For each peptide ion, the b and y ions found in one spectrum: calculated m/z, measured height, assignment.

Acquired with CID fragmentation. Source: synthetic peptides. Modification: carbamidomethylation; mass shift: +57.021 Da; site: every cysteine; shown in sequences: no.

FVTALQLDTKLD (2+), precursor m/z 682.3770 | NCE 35
559.309 <100> "y10(2+)", 1117.625 <52> "b10", 615.858 <42> "b11(2+)", 660.372 <29> "b6", 532.313 <18> "b5"
832.441 <16> "y7", 773.456 <12> "b7", 989.530 <11> "b9", 888.483 <7> "b8", 247.144 <6> "b2"
608.843 <6> "y11(2+)", 704.383 <6> "y6", 476.271 <5> "y4", 591.298 <5> "y5", 375.224 <4> "y3"
945.525 <3> "y8", 1016.562 <3> "y9", 419.229 <2> "b4", 473.266 <1> "y8(2+)"

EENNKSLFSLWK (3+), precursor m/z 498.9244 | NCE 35
680.377 <100> "y5", 487.178 <78> "b4", 533.308 <65> "y4", 340.692 <60> "y5(2+)", 481.733 <31> "b8(2+)"
333.192 <16> "y2", 446.276 <15> "y3", 618.840 <10> "y10(2+)", 793.461 <8> "y6", 397.234 <6> "y6(2+)"
440.750 <6> "y7(2+)", 267.158 <5> "y4(2+)", 504.797 <5> "y8(2+)", 408.198 <4> "b7(2+)", 561.819 <4> "y9(2+)"
683.362 <3> "y11(2+)", 815.389 <2> "b7", 880.493 <2> "y7", 615.273 <1> "b5", 674.830 <1> "b11(2+)"
702.305 <1> "b6"

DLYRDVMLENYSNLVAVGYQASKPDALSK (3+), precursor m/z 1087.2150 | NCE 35
1264.653 <100> "y12", 863.909 <90> "b14(2+)", 1421.689 <51> "b25(2+)", 1434.759 <49> "y14", 1207.632 <44> "y11"
630.346 <41> "y6", 1044.568 <34> "y10", 1135.545 <34> "b9", 1249.588 <34> "b10", 1363.722 <34> "y13"
1006.503 <32> "b8", 916.510 <31> "y9", 845.473 <26> "y8", 893.419 <25> "b7", 1825.879 <25> "b15"
717.883 <22> "y14(2+)", 998.496 <22> "b17(2+)", 1027.007 <22> "b18(2+)", 1063.050 <22> "y20(2+)", 1208.086 <22> "b21(2+)"
1251.602 <19> "b22(2+)", 1533.827 <19> "y15", 1412.651 <18> "b11", 758.441 <16> "y7", 762.378 <16> "b6"
913.443 <16> "b15(2+)", 1499.683 <16> "b12", 632.830 <15> "y12(2+)", 682.364 <15> "y13(2+)", 706.829 <15> "b11(2+)"
807.367 <15> "b13(2+)", 924.497 <15> "y18(2+)", 948.962 <15> "b16(2+)", 418.266 <13> "y4", 1995.984 <13> "b17"
1356.681 <12> "y25(2+)", 767.417 <10> "y15(2+)", 1726.811 <10> "b14", 604.320 <9> "y11(2+)", 663.310 <9> "b5"
880.981 <9> "y17(2+)", 1006.028 <9> "y19(2+)", 1127.571 <9> "y21(2+)", 750.345 <7> "b12(2+)", 1513.750 <7> "b27(2+)"
1557.266 <7> "b28(2+)", 1613.726 <7> "b13", 1896.916 <7> "b16", 548.283 <6> "b4", 1108.538 <6> "b19(2+)"
1184.113 <6> "y22(2+)", 1299.168 <6> "y24(2+)", 1516.263 <6> "y27(2+)", 347.229 <4> "y3", 522.788 <3> "y10(2+)"
533.293 <3> "y5", 568.276 <3> "b9(2+)", 625.298 <3> "b10(2+)", 823.959 <3> "y16(2+)", 1315.650 <3> "b23(2+)"
1646.911 <3> "y16", 379.724 <1> "y7(2+)", 381.693 <1> "b6(2+)", 458.759 <1> "y9(2+)", 1572.805 <1> "y28(2+)"

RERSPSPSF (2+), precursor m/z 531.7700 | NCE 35
449.230 <100> "b8(2+)", 350.171 <88> "y3", 357.188 <32> "b6(2+)", 777.389 <31> "y7", 286.151 <29> "b2"
442.252 <17> "b3", 253.118 <16> "y2", 621.288 <16> "y6", 906.432 <15> "y8", 437.203 <11> "y4"
405.714 <7> "b7(2+)", 166.086 <6> "y1", 897.454 <4> "b8", 265.146 <2> "b4(2+)", 453.719 <2> "y8(2+)"
626.337 <2> "b5", 713.369 <2> "b6"

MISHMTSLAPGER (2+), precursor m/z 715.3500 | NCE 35
830.437 <100> "y8", 458.236 <90> "y4", 593.288 <78> "y11(2+)", 961.477 <67> "y9", 972.464 <64> "b9"
529.273 <55> "y5", 549.772 <43> "y10(2+)", 600.263 <42> "b5", 729.389 <39> "y7", 901.427 <28> "b8"
642.357 <21> "y6", 1185.568 <20> "y11", 701.311 <18> "b6", 469.223 <15> "b4", 649.830 <10> "y12(2+)"
788.343 <9> "b7", 1098.536 <9> "y10", 451.217 <7> "b8(2+)", 1255.581 <7> "b12", 361.183 <6> "y3"
245.132 <2> "b2", 332.164 <2> "b3", 486.736 <2> "b9(2+)", 628.294 <2> "b12(2+)", 1069.517 <2> "b10"

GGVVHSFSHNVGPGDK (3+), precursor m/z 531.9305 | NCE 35
641.302 <100> "y12(2+)", 690.836 <57> "y13(2+)", 511.744 <55> "b10(2+)", 572.304 <46> "y6", 473.235 <40> "y5"
686.347 <31> "y7", 455.723 <28> "y9(2+)", 561.278 <25> "b11(2+)", 454.722 <24> "b9(2+)", 724.339 <23> "b15(2+)"
450.246 <15> "b5", 666.826 <15> "b14(2+)", 412.206 <14> "y8(2+)", 214.119 <12> "b3", 684.346 <12> "b7"
416.214 <11> "y4", 589.789 <9> "b12(2+)", 740.371 <9> "y14(2+)", 771.378 <7> "b8", 313.187 <6> "b4"
638.315 <6> "b13(2+)", 237.121 <4> "y5(2+)", 386.193 <4> "b8(2+)", 1057.506 <4> "y10", 537.278 <3> "b6"
823.406 <3> "y8", 908.437 <3> "b9", 910.438 <3> "y9", 225.627 <2> "b5(2+)", 286.656 <2> "y6(2+)"
319.161 <2> "y3", 768.881 <2> "y15(2+)", 1121.549 <2> "b11", 1144.538 <2> "y11", 262.140 <1> "y2"
343.677 <1> "y7(2+)"

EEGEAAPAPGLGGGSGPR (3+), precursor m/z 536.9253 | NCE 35
511.773 <100> "y12(2+)", 582.810 <67> "y14(2+)", 427.728 <54> "y10(2+)", 587.231 <45> "b6", 547.291 <35> "y13(2+)"
755.321 <22> "b8", 530.268 <19> "y6", 675.842 <17> "y16(2+)", 909.395 <10> "b10", 473.247 <7> "y5"
259.092 <6> "b2", 445.157 <6> "b4", 516.194 <6> "b5", 757.395 <5> "y9", 463.246 <4> "y11(2+)"
684.284 <4> "b7", 854.448 <4> "y10", 329.193 <3> "y3", 350.690 <2> "y8(2+)", 647.331 <2> "y15(2+)"
700.374 <2> "y8"

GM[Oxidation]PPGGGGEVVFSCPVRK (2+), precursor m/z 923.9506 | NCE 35
821.922 <100> "y16(2+)", 895.440 <7> "y17(2+)", 893.466 <5> "y7", 627.255 <3> "b8", 746.398 <3> "y6"
659.366 <2> "y5", 850.898 <2> "b17(2+)", 992.535 <2> "y8", 499.335 <1> "y4", 954.435 <1> "b11"
1091.603 <1> "y9", 1101.503 <1> "b12", 1220.646 <1> "y10", 1545.784 <1> "y15", 1642.837 <1> "y16"

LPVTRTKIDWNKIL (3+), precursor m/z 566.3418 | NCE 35
726.920 <100> "b12(2+)", 792.467 <49> "y13(2+)", 743.941 <45> "y12(2+)", 783.462 <41> "b13(2+)", 512.811 <39> "b9(2+)"
673.403 <12> "y5", 398.756 <9> "b7(2+)", 455.298 <9> "b8(2+)", 694.406 <8> "y11(2+)", 662.872 <7> "b11(2+)"
788.430 <7> "y6", 245.186 <5> "y2", 487.324 <5> "y4", 605.851 <4> "b10(2+)", 796.504 <4> "b7"
901.514 <4> "y7", 211.144 <3> "b2", 451.261 <3> "y7(2+)", 515.308 <3> "y8(2+)", 643.883 <3> "y10(2+)"
668.409 <3> "b6", 1024.615 <3> "b9", 373.281 <1> "y3", 909.588 <1> "b8"

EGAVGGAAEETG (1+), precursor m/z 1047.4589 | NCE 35
972.427 <100> "b11", 871.379 <99> "b10", 691.289 <57> "y8", 790.358 <49> "y9", 742.337 <47> "b9"
613.294 <26> "b8", 542.257 <9> "b7", 634.268 <8> "y7", 861.395 <6> "y10", 435.172 <5> "y4"
918.416 <4> "y11", 577.246 <3> "y6", 471.220 <2> "b6", 414.198 <1> "b5"

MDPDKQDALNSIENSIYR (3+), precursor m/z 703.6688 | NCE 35
781.384 <100> "y6", 931.966 <70> "y16(2+)", 608.269 <43> "b11(2+)", 652.341 <42> "y5", 664.811 <42> "b12(2+)"
729.332 <31> "b13(2+)", 981.500 <31> "y8", 894.468 <25> "y7", 564.753 <24> "b10(2+)", 886.412 <23> "b16(2+)"
1014.456 <18> "b9", 338.182 <16> "y2", 451.266 <16> "y3", 967.944 <16> "b17(2+)", 507.732 <14> "b9(2+)"
548.275 <14> "y9(2+)", 697.849 <14> "y12(2+)", 1095.543 <14> "y9", 604.817 <13> "y10(2+)", 640.336 <13> "y11(2+)"
786.354 <13> "b14(2+)", 901.372 <13> "b8", 538.298 <12> "y4", 883.439 <11> "y15(2+)", 830.335 <9> "b7"
829.870 <8> "b15(2+)", 989.479 <8> "y17(2+)", 247.075 <7> "b2", 1128.499 <7> "b10", 491.254 <6> "y8(2+)"
587.249 <6> "b5", 459.154 <5> "b4", 715.308 <5> "b6", 825.926 <4> "y14(2+)", 1215.531 <4> "b11"
226.137 <3> "y3(2+)", 447.738 <3> "y7(2+)", 294.128 <2> "b5(2+)", 344.127 <2> "b3", 391.196 <2> "y6(2+)"
1208.627 <2> "y10", 326.674 <1> "y5(2+)", 1328.615 <1> "b12"

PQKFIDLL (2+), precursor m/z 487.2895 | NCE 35
421.742 <100> "b7(2+)", 729.393 <38> "b6", 748.460 <25> "y6", 614.366 <21> "b5", 365.200 <20> "b6(2+)"
842.477 <16> "b7", 226.119 <14> "b2", 245.186 <13> "y2", 374.734 <10> "y6(2+)", 354.214 <8> "b3"
876.519 <7> "y7", 501.282 <6> "b4", 360.213 <3> "y3", 473.297 <3> "y4", 307.687 <2> "b5(2+)"
620.365 <2> "y5", 438.763 <1> "y7(2+)"

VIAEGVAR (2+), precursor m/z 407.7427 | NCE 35
602.326 <100> "y6", 213.160 <32> "b2", 402.246 <10> "y4", 531.289 <9> "y5", 284.197 <6> "b3"
345.224 <3> "y3", 358.208 <3> "y7(2+)", 715.410 <3> "y7", 246.156 <2> "y2", 301.666 <2> "y6(2+)"
569.329 <1> "b6"